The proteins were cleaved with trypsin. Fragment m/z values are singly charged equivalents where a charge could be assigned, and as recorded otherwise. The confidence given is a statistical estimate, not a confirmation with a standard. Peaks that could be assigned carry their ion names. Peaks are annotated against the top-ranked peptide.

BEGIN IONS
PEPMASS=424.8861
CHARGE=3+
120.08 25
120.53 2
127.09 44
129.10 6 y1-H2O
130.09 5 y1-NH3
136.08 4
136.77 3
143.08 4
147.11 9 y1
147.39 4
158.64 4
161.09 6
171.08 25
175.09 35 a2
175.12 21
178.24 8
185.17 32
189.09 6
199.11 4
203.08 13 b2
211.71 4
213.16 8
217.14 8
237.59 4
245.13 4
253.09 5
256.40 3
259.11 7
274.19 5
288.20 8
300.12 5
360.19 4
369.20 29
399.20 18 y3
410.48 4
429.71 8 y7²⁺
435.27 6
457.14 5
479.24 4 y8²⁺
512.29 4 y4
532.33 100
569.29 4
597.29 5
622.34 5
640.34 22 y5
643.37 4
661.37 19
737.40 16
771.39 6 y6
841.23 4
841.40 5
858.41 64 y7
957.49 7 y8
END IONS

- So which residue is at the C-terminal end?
  Lysine, written K.

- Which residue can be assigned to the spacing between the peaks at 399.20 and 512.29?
  gap=113.09; residue=leucine or isoleucine (L/I); residue mass=113.08

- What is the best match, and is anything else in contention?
  AMLVSMQLHDK
Confidence: 99%
Could also be: n/a

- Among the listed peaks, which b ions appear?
  b2.

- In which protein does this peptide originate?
  26S proteasome non-ATPase regulatory subunit 2 (LOC113499000, A0A7E5W4C9, Trichoplusia ni), residues 245 to 255 (other genes whose proteins hold it: 1).

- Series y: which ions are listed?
  y1, y3, y4, y5, y6, y7 and y8.

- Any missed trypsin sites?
  Zero missed sites.